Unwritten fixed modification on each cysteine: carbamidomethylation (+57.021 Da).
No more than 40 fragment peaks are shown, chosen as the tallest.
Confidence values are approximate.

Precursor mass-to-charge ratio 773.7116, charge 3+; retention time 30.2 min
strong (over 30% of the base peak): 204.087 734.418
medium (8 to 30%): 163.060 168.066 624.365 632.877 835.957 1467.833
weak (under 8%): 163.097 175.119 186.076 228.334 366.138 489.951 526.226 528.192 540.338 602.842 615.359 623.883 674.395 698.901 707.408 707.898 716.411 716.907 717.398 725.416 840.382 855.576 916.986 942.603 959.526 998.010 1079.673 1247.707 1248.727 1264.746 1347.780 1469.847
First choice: AN[Glycan:HexNAc2Hex4]HSGAVVLLKR
Chance of being right: 90%
PTMs: an N-glycan of composition HexNAc2Hex4 on N2
Elemental formula: C95H163N21O45
Theoretical neutral mass: 2318.1112 Da
Explained intensity: 77%
Backbone bonds with an ion: 4 of 11
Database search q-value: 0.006
Source protein: Integrin alpha-6 (Itga6, Q61739)
Precursor neutral mass: 2318.113 Da
Matched peaks: y1 at 175.12, y8 at 855.58, y9 at 942.60, y10 at 1079.67, y10++ at 540.34, oxonium HexNAc-2H2O at 168.07, oxonium HexNAc-H2O at 186.08, oxonium HexNAc at 204.09, oxonium HexHexNAc at 366.14, Y1+++ at 489.95, oxonium Hex2HexNAc at 528.19, Y0++ at 632.88, Y1++ at 734.42, Y2++ at 835.96, Y3++ at 916.99, Y4++ at 998.01, Y0 at 1264.75, Y1 at 1467.83

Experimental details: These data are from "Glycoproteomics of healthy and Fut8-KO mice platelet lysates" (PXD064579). Sampled organism(s): Mus musculus. Platelet lysate proteins reduced, alkylated, trypsin digested, desalted on R3-C18 SPE, glycopeptides enriched by ZIC-HILIC-C8 SPE; nanoLC C18 75 min gradient, Orbitrap Exploris 480 positive mode DDA top10 HCD. The sample: material: platelet lysate; extract: HILIC glycopeptide enrichment of tryptic peptides. Proteins were cut into peptides with trypsin. Instrument used: Orbitrap Exploris 480. Fragmentation used: HCD.